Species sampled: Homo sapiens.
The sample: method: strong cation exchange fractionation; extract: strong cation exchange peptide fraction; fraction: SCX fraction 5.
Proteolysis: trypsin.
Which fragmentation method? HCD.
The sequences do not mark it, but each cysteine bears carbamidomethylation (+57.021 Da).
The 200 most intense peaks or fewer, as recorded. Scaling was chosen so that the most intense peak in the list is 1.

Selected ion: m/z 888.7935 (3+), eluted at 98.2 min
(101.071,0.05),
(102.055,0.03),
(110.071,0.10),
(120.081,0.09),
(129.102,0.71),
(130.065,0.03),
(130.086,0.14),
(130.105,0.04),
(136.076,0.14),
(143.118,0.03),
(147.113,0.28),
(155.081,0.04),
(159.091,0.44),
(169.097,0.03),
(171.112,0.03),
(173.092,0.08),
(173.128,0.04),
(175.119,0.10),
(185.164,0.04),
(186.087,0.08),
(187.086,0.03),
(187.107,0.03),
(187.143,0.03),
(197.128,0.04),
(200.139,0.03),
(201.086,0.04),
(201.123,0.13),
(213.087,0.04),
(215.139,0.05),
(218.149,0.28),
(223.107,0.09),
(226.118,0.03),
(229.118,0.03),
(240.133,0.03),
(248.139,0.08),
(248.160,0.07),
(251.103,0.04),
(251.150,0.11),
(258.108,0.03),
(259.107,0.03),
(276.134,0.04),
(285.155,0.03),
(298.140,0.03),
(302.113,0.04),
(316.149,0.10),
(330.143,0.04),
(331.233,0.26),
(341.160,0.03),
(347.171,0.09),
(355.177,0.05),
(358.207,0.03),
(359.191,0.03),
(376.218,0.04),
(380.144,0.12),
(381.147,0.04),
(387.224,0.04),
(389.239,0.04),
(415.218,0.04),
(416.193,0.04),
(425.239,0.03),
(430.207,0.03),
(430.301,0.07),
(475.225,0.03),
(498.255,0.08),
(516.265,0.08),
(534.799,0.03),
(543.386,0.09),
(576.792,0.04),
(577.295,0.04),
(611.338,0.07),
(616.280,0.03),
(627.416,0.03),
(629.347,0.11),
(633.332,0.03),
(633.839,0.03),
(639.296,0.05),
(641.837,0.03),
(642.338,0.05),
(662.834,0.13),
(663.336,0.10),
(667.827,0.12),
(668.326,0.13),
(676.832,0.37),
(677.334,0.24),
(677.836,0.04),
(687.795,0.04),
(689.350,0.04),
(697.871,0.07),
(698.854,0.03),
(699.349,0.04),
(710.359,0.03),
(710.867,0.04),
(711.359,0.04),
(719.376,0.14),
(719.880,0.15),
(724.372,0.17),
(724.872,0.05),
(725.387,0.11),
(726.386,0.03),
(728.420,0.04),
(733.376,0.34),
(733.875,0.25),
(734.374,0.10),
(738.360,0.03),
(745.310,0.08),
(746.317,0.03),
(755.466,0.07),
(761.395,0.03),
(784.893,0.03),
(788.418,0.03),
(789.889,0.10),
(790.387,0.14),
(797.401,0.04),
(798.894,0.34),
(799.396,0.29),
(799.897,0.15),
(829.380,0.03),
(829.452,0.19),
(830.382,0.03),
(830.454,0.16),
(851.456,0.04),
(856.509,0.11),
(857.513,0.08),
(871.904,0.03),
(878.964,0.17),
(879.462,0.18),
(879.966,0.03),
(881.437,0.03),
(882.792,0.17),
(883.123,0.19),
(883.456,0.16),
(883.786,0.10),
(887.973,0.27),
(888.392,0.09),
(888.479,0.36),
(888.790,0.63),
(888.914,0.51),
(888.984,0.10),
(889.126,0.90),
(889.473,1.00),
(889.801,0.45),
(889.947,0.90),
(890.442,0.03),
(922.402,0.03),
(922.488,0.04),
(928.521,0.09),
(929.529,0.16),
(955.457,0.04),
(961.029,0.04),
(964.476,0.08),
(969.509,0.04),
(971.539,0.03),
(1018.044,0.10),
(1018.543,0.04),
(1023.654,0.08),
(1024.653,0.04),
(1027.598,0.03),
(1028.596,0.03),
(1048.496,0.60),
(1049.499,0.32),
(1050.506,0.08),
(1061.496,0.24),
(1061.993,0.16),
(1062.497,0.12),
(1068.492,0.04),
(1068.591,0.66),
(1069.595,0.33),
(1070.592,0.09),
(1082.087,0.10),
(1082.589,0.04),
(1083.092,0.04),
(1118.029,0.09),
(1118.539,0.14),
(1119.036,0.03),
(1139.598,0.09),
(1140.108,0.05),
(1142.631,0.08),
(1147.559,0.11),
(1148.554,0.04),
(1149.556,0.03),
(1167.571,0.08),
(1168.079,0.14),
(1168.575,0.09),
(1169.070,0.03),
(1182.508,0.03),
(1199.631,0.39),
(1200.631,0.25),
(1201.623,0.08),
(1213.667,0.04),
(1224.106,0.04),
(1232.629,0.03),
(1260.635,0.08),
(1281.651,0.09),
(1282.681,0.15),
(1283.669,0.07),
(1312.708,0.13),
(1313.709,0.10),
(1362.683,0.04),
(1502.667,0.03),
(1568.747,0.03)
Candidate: EAWDKDKTQIHIMPDTPDIVLAK (confident)
Mods: none; Matched intensity: 53%; Backbone bonds with an ion: 17 of 22; Residues whose order the peaks leave open: E1-A2, K7-I10, P17-D18
Interpreted peaks:
- Imm-Q, 101.071
- a1, 102.055
- Imm-H, 110.071
- y1-H2O, 129.102
- y1-NH3, 130.086
- y1-H2O M+1, 130.105
- y1, 147.113
- Imm-W, 159.091
- a2, 173.092
- y2-H2O, 200.139
- b2, 201.086
- y2-NH3, 201.123
- internal PD, 213.087
- y2, 218.149
- internal DI, 229.118
- internal IH, 251.150
- internal WD, 302.113
- y3, 331.233
- internal KTQ, 358.207
- internal PDIV, 425.239
- internal WDK, 430.207
- y4, 430.301
- y10(2+), 534.799
- y5, 543.386
- internal PDTPDI, 639.296
- b11-H2O(2+), 667.827
- b11-H2O(2+) M+1, 668.326
- b11(2+), 676.832
- b11(2+) M+1, 677.334
- b11(2+) M+2, 677.836
- b12-H2O(2+), 724.372
- b12-H2O(2+) M+1, 724.872
- y13(2+), 725.387
- b12(2+), 733.376
- b12(2+) M+1, 733.875
- b12(2+) M+2, 734.374
- b6, 745.310
- b6 M+1, 746.317
- y7, 755.466
- b13-H2O(2+), 789.889
- b13-NH3(2+), 790.387
- b13(2+), 798.894
- b13(2+) M+1, 799.396
- b13(2+) M+2, 799.897
- y8, 856.509
- y8 M+1, 857.513
- precursor-H2O(3+), 882.792
- precursor-H2O(3+) M+1, 883.123
- precursor-H2O(3+) M+2, 883.456
- precursor-H2O(3+) M+3, 883.786
- precursor(3+), 888.790
- precursor(3+) M+1, 889.126
- b16(2+), 955.457
- y9, 971.539
- y18(2+), 1018.044
- y18(2+) M+1, 1018.543
- b18(2+), 1061.496
- b18(2+) M+1, 1061.993
- b18(2+) M+2, 1062.497
- y10, 1068.591
- y10 M+1, 1069.595
- y10 M+2, 1070.592
- y19(2+), 1082.087
- y19(2+) M+1, 1082.589
- y19(2+) M+2, 1083.092
- b19(2+), 1118.029
- b19(2+) M+1, 1118.539
- b19(2+) M+2, 1119.036
- y20(2+), 1139.598
- y20(2+) M+1, 1140.108
- b20(2+), 1167.571
- b20(2+) M+1, 1168.079
- b20(2+) M+2, 1168.575
- b20(2+) M+3, 1169.070
- y11, 1199.631
- y11 M+1, 1200.631
- b21(2+), 1224.106
- y12, 1312.708
- y12 M+1, 1313.709